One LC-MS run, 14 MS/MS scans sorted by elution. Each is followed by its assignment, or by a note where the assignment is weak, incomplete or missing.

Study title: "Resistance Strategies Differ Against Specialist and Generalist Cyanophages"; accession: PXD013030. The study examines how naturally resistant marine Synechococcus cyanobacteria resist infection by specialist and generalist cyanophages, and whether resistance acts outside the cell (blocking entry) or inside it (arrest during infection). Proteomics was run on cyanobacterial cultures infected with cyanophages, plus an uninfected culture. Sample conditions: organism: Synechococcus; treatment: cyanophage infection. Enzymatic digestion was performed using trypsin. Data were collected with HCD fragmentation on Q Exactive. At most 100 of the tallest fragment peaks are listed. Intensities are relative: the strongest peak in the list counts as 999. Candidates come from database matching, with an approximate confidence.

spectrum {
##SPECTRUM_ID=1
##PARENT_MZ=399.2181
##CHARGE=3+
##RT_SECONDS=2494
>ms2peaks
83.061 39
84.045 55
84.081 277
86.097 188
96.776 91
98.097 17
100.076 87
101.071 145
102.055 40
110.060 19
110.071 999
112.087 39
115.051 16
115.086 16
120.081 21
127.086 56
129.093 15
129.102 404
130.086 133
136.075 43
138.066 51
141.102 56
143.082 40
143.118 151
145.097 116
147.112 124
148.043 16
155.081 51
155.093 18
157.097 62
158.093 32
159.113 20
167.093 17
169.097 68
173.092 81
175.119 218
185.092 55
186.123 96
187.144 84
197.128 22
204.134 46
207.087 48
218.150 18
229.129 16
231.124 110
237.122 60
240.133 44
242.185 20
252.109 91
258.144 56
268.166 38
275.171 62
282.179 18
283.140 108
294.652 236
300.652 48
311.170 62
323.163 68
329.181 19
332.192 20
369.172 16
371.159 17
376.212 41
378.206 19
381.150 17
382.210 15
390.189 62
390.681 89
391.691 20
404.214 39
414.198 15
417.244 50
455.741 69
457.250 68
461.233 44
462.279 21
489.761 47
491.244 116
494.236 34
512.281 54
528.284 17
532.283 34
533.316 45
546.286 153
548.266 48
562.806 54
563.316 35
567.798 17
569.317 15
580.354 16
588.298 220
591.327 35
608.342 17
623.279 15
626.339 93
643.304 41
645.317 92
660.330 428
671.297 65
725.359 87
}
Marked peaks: 147.11 y1 +K; 218.15 y2 +A; 275.17 y3 +G; 404.21 y4 +E; 491.24 y5 +S; 588.30 y6 +P; 294.65 y6(2+); 725.36 y7 +H; 455.74 y8(2+) +K(cam); 512.28 y9(2+) +I; 562.81 y10(2+) +T; 173.09 b2 +AT; 129.10 y1-18; 130.09 y1-17; 258.14 y3-17; 237.12 y5-18(2+); 155.08 b2-18; 268.17 b3-18; 591.33 b5-17; 145.10 a2; 371.16 internal PSEG; 533.32 internal IK(cam)HP; 84.05 Imm-E-18; 84.08 Imm-K-17; 86.10 Imm-L/I; 102.06 Imm-E; 110.07 Imm-H
Interpretation: ATIK(cam)HPSEGAK
Match confidence: 0.55
Alternatives: ATIKH(cam)PSEGAK (0.15); none of these (0.30)

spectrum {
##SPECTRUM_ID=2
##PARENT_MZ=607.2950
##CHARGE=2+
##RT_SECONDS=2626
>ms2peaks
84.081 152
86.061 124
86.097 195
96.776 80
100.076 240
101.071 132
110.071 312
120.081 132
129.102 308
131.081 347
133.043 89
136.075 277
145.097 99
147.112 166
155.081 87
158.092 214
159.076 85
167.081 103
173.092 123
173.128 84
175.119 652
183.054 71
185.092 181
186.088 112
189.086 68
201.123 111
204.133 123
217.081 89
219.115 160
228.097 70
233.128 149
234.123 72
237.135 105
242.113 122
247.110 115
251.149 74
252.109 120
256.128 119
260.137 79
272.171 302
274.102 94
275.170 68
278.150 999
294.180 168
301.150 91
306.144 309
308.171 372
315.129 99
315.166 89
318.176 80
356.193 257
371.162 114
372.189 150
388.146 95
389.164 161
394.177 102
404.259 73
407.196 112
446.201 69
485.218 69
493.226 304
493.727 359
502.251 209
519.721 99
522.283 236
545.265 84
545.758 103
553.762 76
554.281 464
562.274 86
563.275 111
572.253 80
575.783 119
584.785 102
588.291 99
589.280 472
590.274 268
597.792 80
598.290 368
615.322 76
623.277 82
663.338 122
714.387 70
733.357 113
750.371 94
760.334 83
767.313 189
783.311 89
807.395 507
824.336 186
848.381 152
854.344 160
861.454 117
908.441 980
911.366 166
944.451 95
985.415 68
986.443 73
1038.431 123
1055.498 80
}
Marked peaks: 175.12 y1 +R; 404.26 y3 +TK; 663.34 y6 +SGD; 750.37 y7 +S; 807.40 y8 +G; 908.44 y9 +T; 1055.50 y10 +F; 159.08 b1 +(cam)-T; 306.14 b2 +F; 407.20 b3 +T; 911.37 b9; 158.09 y1-17; 446.20 b4-18; 131.08 a1; 278.15 a2; 598.29 precursor-18(2+); 274.10 internal GDT; 84.08 Imm-K-17; 120.08 Imm-F
Interpretation: (cam)-TFTGSSGDTKR
Match confidence: 0.80
Alternatives: none of these (0.20)

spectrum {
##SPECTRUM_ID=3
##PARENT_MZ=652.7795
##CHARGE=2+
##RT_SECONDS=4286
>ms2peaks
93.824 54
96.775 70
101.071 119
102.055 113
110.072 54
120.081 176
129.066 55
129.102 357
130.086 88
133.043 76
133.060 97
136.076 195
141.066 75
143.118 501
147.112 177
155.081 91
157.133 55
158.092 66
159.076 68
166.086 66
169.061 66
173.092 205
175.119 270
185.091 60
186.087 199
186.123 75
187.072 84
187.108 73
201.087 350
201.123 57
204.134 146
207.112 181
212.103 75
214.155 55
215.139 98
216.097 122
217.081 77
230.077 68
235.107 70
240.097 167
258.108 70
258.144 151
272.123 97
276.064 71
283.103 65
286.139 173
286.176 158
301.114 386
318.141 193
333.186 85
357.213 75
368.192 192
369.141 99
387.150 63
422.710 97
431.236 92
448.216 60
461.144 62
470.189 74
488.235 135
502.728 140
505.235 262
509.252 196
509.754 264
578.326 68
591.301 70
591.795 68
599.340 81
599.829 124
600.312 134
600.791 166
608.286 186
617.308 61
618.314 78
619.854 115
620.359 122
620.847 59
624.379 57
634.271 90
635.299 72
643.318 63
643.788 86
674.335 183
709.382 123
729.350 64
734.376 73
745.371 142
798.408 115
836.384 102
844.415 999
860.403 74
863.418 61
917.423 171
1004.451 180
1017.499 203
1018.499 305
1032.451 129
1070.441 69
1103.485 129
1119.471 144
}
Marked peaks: 175.12 y1 +R; 333.19 y3 +SA; 448.22 y4 +D; 505.24 y5 +G; 618.31 y6 +I; 844.42 y8 +PT(fo); 422.71 y8(2+); 1004.45 y9 +C(cam); 502.73 y9(2+); 1119.47 y10 +D; 186.09 b2 +AN; 301.11 b3 +D; 461.14 b4 +C(cam); 600.31 y6-18; 729.35 y7-18; 169.06 b2-17; 283.10 b3-18; 158.09 a2; 286.14 internal IGD; 133.04 Imm-C(cam)
Interpretation: ANDC(cam)PT(fo)IGDSAR
Match confidence: 0.90
Explained intensity: 27%

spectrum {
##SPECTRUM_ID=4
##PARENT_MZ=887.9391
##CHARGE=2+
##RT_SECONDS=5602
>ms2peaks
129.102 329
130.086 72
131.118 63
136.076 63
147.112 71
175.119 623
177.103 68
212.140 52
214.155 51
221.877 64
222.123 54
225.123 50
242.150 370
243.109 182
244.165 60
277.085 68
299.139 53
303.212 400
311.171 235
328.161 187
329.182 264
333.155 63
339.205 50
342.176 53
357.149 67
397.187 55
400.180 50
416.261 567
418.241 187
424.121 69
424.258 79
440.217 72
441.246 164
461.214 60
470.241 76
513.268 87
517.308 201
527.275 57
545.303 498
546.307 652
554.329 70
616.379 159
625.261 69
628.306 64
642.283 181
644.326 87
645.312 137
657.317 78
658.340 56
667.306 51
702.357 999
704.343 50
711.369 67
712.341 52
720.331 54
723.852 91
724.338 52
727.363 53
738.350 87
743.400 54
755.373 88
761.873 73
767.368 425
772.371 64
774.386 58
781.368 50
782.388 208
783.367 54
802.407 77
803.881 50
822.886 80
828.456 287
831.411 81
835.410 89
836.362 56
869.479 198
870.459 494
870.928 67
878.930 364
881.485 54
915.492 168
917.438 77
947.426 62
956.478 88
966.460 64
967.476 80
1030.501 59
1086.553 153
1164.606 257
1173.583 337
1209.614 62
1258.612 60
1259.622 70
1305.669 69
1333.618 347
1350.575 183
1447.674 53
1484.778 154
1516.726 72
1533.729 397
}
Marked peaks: 147.11 y1 +K; 303.21 y2 +R; 418.24 y3 +D; 517.31 y4 +V; 616.38 y5 +V; 828.46 y7 +PD; 915.49 y8 +S; 1086.55 y10 +GN; 1173.58 y11 +S; 1333.62 y12 +C(cam); 667.31 y12(2+); 723.85 y13(2+) +L; 1533.73 y14 +S; 767.37 y14(2+); 242.15 b2 +LQ; 329.18 b3 +S; 947.43 b9; 129.10 y1-18; 130.09 y1-17; 822.89 y15-17(2+); 225.12 b2-17; 311.17 b3-18; 424.26 b4-18; 214.16 a2; 878.93 precursor-18(2+)
Interpretation: LQSLC(cam)SGNSPDVVDRK
Match confidence: 0.99
Explained intensity: 36%

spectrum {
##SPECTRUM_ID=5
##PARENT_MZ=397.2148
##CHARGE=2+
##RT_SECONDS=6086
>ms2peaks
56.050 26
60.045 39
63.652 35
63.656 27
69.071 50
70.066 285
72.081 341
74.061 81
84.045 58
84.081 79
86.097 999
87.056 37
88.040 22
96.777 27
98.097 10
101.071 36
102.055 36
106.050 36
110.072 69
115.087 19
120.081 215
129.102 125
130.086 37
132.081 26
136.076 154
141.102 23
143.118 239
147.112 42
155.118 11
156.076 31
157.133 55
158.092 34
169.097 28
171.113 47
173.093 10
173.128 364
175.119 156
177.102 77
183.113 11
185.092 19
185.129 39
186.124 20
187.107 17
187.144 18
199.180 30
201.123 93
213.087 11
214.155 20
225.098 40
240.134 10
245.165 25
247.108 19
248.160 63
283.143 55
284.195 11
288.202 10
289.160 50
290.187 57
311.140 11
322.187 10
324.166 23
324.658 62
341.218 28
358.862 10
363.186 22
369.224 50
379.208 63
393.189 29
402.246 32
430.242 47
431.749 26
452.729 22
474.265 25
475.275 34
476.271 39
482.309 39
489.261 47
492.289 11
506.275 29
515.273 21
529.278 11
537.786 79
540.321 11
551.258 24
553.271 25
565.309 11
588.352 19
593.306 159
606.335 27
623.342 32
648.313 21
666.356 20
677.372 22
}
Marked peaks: 175.12 y1 +R; 393.19 y3 +SM; 506.28 y4 +I; 593.31 y5 +S; 201.12 b2 +SL; 158.09 y1-17; 183.11 b2-18; 60.05 a1; 173.13 a2; 86.10 Imm-L/I
Interpretation: SLSISMR
Match confidence: 0.40
Alternatives: none of these (0.60)

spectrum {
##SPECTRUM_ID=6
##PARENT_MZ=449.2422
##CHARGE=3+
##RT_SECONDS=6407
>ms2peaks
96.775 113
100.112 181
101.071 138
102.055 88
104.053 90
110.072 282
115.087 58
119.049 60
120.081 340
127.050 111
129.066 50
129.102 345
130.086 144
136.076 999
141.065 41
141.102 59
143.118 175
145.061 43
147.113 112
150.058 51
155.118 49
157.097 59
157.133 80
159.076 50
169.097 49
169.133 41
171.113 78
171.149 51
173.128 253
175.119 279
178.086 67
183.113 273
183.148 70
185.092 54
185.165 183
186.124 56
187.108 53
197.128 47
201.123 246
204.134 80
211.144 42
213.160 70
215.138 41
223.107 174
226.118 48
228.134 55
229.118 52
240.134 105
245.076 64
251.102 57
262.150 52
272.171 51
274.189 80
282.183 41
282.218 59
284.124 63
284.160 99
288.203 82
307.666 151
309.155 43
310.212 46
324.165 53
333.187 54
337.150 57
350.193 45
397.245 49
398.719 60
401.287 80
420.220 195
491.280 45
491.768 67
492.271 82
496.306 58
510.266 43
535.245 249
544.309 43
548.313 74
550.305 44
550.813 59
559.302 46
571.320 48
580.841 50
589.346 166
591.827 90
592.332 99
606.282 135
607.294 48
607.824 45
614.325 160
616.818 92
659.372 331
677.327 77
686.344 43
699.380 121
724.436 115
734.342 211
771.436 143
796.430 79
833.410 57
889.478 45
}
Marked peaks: 175.12 y1 +R; 288.20 y2 +I; 589.35 y5 +PGF; 559.30 y9(2+); 616.82 y10(2+) +D; 229.12 b2 +ID; 201.12 a2; 102.06 Imm-E; 120.08 Imm-F
Interpretation: IDEVDK(cam)PGFIR
Match confidence: 0.30
Alternatives: LSTVDNWQVVGK (0.10); IDEVD(cam)KPGFIR (0.10); none of these (0.50)

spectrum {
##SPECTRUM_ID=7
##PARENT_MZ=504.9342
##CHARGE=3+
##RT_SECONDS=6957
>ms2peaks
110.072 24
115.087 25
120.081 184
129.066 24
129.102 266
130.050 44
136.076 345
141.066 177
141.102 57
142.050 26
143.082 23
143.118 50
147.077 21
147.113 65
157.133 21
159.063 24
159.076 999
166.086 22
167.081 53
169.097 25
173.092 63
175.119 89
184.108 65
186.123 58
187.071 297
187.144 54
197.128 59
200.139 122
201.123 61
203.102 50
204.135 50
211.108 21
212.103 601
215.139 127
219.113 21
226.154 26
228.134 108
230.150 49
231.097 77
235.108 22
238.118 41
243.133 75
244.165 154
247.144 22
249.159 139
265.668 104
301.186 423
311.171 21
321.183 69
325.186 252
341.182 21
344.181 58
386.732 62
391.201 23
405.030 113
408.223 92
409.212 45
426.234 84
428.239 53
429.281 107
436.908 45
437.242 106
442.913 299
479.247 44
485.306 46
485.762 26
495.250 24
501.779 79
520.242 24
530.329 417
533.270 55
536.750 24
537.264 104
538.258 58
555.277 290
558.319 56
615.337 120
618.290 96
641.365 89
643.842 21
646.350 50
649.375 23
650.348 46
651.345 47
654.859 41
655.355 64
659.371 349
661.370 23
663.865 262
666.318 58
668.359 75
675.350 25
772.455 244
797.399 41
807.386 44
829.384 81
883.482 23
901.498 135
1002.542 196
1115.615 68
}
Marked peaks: 147.11 y1 +K; 244.17 y2 +P; 429.28 y3 +K(cam); 530.33 y4 +T; 265.67 y4(2+); 659.37 y5 +E; 772.46 y6 +L; 386.73 y6(2+); 901.50 y7 +E; 1002.54 y8 +T; 501.78 y8(2+); 558.32 y9(2+) +L; 615.34 y10(2+) +N; 663.87 y11(2+) +P; 442.91 y11(3+); 187.07 b2 +DA; 129.10 y1-18; 226.15 y2-18; 641.37 y5-18; 321.18 y5-18(2+); 883.48 y7-18; 654.86 y11-18(2+); 655.36 y11-17(2+); 159.08 a2; 325.19 internal PNL; 344.18 internal LTE; 426.23 internal PNLT; 555.28 internal PNLTE; 668.36 internal PNLTEL
Interpretation: DAPNLTELETK(cam)PK
Match confidence: 0.70
Alternatives: none of these (0.30)

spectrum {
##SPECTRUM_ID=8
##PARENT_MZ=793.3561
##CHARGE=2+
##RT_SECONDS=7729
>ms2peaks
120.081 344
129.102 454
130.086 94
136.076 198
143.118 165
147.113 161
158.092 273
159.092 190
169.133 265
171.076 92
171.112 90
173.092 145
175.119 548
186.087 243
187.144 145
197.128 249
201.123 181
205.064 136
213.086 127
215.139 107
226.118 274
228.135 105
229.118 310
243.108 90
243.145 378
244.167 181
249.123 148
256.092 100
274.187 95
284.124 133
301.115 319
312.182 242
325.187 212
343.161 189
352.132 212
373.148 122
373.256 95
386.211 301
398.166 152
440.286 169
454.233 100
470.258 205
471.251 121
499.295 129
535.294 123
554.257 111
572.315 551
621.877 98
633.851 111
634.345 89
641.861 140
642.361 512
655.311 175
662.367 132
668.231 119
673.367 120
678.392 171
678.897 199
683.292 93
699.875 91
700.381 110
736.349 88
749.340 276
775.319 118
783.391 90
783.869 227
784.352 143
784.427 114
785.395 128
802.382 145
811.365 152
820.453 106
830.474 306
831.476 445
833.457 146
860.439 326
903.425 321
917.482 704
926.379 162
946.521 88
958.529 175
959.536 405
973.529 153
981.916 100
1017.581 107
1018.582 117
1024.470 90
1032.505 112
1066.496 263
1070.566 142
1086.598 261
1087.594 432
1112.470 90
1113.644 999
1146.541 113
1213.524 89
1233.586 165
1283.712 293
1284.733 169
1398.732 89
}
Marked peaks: 175.12 y1 +R; 572.32 y5; 673.37 y6 +T; 917.48 y8 +PF; 1032.51 y9 +D; 1146.54 y10 +N; 1233.59 y11 +S; 205.06 b2 +M(ox)G; 352.13 b3 +F; 668.23 b6 +SND; 158.09 y1-17; 386.21 y3-18; 784.35 precursor-17(2+); 120.08 Imm-F
Interpretation: M(ox)GFSNDPFTPAQTR isolated at M+1
Match confidence: 0.90
Explained intensity: 19%

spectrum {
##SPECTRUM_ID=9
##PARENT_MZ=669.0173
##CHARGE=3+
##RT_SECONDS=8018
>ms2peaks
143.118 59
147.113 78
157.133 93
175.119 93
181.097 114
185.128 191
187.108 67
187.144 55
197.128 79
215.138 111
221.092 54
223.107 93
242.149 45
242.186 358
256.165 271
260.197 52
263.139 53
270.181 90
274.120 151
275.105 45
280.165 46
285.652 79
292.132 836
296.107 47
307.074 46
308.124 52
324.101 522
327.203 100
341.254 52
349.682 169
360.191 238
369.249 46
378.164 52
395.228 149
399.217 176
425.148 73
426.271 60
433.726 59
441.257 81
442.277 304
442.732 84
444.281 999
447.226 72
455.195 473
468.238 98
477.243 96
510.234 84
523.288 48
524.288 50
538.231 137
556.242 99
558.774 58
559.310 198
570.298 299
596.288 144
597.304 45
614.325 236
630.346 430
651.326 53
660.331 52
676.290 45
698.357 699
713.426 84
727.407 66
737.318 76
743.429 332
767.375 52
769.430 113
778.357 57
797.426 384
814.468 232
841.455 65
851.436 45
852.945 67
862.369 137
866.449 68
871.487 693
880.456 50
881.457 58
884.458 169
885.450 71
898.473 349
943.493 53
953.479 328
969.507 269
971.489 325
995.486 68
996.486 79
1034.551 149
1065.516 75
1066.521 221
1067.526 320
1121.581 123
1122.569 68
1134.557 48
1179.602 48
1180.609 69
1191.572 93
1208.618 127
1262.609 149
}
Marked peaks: 147.11 y1 +K; 260.20 y2 +L; 444.28 y4 +PS; 559.31 y5 +D; 630.35 y6 +A; 743.43 y7 +L; 814.47 y8 +A; 871.49 y9 +G; 1034.55 y10 +Y; 1121.58 y11 +S; 1208.62 y12 +S; 441.26 b4; 570.30 b5 +E; 285.65 b5(2+); 698.36 b6 +Q; 349.68 b6(2+); 797.43 b7 +V; 399.22 b7(2+); 884.46 b8 +S; 442.73 b8(2+); 971.49 b9 +S; 1134.56 b10 +Y; 1191.57 b11 +G; 596.29 b11(2+); 1262.61 b12 +A; 242.19 y2-18; 426.27 y4-18; 866.45 b8-18; 433.73 b8-18(2+); 953.48 b9-18; 477.24 b9-18(2+); 558.77 b10-18(2+); 769.43 a7; 943.49 a9; 157.13 internal AL-28; 185.13 internal AL; 187.11 internal VS; 221.09 internal YG; 242.15 internal GAL; 256.17 internal ALA; 292.13 internal YGA; 308.12 internal SYG
Interpretation: RVNAEQVSSYGALADPSLK
Match confidence: 0.99
Explained intensity: 58%

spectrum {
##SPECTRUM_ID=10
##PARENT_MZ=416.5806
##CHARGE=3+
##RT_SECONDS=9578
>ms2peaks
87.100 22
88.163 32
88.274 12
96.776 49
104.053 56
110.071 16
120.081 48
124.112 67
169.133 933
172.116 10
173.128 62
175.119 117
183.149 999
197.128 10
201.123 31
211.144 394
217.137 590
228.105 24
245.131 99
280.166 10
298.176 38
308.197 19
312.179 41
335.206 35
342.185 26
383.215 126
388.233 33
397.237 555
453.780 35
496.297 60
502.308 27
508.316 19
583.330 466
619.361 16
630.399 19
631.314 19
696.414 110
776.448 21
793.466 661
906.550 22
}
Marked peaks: 175.12 y1 +R; 312.18 y2 +H; 383.22 y3 +A; 496.30 y4 +L; 583.33 y5 +S; 696.41 y6 +I; 793.47 y7 +P; 397.24 y7(2+); 906.55 y8 +L; 453.78 y8(2+); 502.31 y9(2+) +P; 335.21 y9(3+); 245.13 b2 +LM; 342.19 b3 +P; 388.23 y7-18(2+); 217.14 a2; 173.13 internal IS-28; 183.15 internal PL-28; 201.12 internal IS; 211.14 internal PL; 280.17 internal PIS-18; 298.18 internal PIS; 308.20 internal PLP; 508.32 internal PLPIS; 104.05 Imm-M; 110.07 Imm-H
Interpretation: LMPLPISLAHR
Match confidence: 0.99
Explained intensity: 78%

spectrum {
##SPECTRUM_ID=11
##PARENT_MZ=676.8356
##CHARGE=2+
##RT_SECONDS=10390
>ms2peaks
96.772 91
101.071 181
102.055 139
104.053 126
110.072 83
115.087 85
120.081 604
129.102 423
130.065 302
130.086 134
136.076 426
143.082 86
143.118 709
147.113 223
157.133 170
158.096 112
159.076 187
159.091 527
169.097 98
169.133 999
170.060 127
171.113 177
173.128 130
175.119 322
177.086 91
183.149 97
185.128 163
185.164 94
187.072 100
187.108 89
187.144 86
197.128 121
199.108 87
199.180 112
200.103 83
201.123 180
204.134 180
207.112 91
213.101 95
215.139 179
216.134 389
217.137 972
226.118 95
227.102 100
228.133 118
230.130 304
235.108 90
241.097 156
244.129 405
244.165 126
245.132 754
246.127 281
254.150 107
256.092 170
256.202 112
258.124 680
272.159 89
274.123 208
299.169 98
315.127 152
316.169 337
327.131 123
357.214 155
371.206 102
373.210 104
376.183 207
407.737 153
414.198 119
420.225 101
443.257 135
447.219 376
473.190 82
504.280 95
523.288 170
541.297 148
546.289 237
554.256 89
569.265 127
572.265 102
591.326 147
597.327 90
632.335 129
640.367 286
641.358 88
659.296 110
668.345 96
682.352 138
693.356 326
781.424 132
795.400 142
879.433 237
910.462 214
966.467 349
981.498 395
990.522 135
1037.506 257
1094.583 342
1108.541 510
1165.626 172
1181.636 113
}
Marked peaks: 147.11 y1 +K; 204.13 y2 +G; 376.18 y4 +GD; 447.22 y5 +A; 546.29 y6 +V; 693.36 y7 +F; 879.43 y8 +W; 966.47 y9 +S; 1037.51 y10 +A; 1108.54 y11 +A; 245.13 b2 +LM; 316.17 b3 +A; 129.10 y1-18; 130.09 y1-17; 187.11 y2-17; 217.14 a2; 228.13 internal VAG; 274.12 internal MAA; 104.05 Imm-M; 120.08 Imm-F; 159.09 Imm-W
Interpretation: LMAASWFVAGDGK
Match confidence: 0.99
Explained intensity: 34%

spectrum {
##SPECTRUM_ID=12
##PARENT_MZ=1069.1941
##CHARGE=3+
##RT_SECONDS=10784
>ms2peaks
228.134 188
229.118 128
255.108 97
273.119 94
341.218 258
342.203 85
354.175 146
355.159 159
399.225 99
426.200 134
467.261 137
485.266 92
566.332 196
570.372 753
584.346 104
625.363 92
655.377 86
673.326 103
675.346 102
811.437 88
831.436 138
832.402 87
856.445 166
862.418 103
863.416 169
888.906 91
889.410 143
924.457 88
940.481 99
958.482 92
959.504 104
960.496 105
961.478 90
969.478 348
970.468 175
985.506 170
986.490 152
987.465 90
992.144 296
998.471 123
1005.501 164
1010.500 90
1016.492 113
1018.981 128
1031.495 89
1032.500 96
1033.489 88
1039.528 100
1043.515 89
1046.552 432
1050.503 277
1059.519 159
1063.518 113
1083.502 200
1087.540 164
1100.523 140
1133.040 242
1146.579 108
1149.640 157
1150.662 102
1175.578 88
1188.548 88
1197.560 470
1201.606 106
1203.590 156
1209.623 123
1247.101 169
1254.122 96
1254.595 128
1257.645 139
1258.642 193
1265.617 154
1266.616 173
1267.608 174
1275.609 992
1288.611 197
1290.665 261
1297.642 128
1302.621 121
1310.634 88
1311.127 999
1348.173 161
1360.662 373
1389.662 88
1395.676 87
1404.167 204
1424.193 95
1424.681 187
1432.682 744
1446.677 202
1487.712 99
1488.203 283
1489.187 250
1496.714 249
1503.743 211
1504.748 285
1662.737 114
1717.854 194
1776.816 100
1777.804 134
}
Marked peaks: 570.37 y5; 985.51 y9; 1100.52 y10 +D; 1288.61 y12 +ST; 1389.66 y13 +T; 1446.68 y14 +G; 1662.74 y16 +SE; 1776.82 y17 +N; 888.91 y17(2+); 1018.98 y19(2+) +FL; 1083.50 y20(2+) +E; 1133.04 y21(2+) +V; 1197.56 y22(2+) +E; 1247.10 y23(2+) +V; 1275.61 y24(2+) +G; 1311.13 y25(2+) +A; 1360.66 y26(2+) +V; 1404.17 y27(2+) +S; 1432.68 y28(2+) +G; 1496.71 y29(2+) +Q; 341.22 b3 +LVQ; 485.27 b5 +GS; 584.35 b6 +V; 655.38 b7 +A; 1188.55 y22-18(2+); 1266.62 y24-18(2+); 1302.62 y25-17(2+); 1395.68 y27-17(2+); 1424.19 y28-17(2+); 1487.71 y29-18(2+); 1488.20 y29-17(2+); 467.26 b5-18; 566.33 b6-18; 228.13 internal VQ; 229.12 internal VE; 255.11 internal QGS-18; 273.12 internal QGS; 889.41 y17(2+) isotope
Interpretation: LVQGSVAGVEVEFLNSEGTSTDENGDPIRGK isolated at M+1
Match confidence: 0.99
Explained intensity: 50%

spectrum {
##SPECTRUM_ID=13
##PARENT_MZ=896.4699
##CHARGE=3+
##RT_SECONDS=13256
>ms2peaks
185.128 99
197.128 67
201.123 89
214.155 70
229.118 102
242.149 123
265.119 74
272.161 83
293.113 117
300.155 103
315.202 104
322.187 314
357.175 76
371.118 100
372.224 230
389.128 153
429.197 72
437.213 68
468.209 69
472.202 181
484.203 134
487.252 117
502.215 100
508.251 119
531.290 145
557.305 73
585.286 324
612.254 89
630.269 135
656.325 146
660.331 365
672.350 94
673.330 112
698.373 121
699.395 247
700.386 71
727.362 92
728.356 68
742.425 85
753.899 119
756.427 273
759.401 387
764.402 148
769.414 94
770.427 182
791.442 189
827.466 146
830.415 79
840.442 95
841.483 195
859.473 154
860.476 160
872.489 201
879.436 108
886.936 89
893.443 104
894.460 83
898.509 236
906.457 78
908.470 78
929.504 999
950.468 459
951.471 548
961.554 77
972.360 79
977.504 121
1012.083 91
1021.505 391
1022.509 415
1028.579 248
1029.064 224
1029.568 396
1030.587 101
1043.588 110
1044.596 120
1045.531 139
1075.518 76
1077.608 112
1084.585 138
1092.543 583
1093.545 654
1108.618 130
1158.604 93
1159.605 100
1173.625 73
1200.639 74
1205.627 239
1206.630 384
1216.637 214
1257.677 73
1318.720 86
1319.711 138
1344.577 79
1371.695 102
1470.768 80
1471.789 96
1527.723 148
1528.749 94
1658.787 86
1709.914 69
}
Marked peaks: 531.29 y4; 660.33 y5 +E; 759.40 y6 +V; 872.49 y7 +L; 929.50 y8 +G; 1028.58 y9 +V; 1159.61 y10 +M; 1216.64 y11 +G; 756.43 y14(2+) +PVV; 1709.91 y16 +PT; 1029.06 y19(2+) +PIH; 389.13 b4; 502.22 b5 +L; 630.27 b6 +Q; 1371.70 b13; 1470.77 b14 +V; 764.40 b15(2+) +G; 879.44 b17(2+) +MV; 1084.59 y20-17(2+); 371.12 b4-18; 484.20 b5-18; 612.25 b6-18; 727.36 b14-17(2+); 272.16 internal GTL; 357.18 internal ENI; 1029.57 y19(2+) isotope
Interpretation: DDGTLQPIHPTPVVGMVGLVENIER isolated at M+1
Match confidence: 0.99
Explained intensity: 31%

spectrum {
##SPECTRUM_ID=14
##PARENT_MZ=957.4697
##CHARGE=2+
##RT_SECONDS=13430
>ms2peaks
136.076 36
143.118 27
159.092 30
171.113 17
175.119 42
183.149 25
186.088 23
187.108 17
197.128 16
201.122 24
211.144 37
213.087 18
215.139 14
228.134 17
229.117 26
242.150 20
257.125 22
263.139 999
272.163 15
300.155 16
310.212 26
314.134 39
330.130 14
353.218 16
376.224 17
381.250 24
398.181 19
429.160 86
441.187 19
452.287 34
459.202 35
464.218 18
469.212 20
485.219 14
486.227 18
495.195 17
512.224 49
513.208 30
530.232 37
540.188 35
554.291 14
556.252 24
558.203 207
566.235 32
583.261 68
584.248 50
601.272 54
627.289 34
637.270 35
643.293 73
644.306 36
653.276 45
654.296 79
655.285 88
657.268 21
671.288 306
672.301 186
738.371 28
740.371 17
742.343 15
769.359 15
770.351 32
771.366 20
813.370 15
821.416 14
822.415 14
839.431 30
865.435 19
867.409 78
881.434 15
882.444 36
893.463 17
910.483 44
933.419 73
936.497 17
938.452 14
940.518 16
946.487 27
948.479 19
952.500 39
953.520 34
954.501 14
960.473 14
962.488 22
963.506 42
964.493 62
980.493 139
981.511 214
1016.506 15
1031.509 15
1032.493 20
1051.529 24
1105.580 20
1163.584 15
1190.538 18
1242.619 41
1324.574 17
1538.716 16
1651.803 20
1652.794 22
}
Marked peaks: 263.14 y2 +PF; 376.22 y3 +I; 933.42 y8; 1032.49 y9 +V; 1242.62 y11 +PL; 530.23 b5; 601.27 b6 +A; 672.30 b7 +A; 769.36 b8 +P; 882.44 b9 +L; 981.51 b10 +V; 1538.72 b15; 1651.80 b16 +I; 398.18 b4-18; 512.22 b5-18; 513.21 b5-17; 583.26 b6-18; 584.25 b6-17; 654.30 b7-18; 655.29 b7-17; 865.44 b9-17; 963.51 b10-18; 964.49 b10-17; 953.52 a10; 948.48 precursor-18(2+); 183.15 internal PL-28; 186.09 internal NA; 197.13 internal VP; 211.14 internal PL; 213.09 internal PD; 257.13 internal NAA; 310.21 internal PLV; 314.13 internal PDT; 353.22 internal AAPL; 381.25 internal APLV; 429.16 internal PDTD; 459.20 internal ASWN; 558.20 internal PDTDE; 671.29 internal PDTDEI; 159.09 Imm-W; 1652.79 b16 isotope
Interpretation: AASWNAAPLVPDTDEIPF
Match confidence: 0.90
Explained intensity: 68%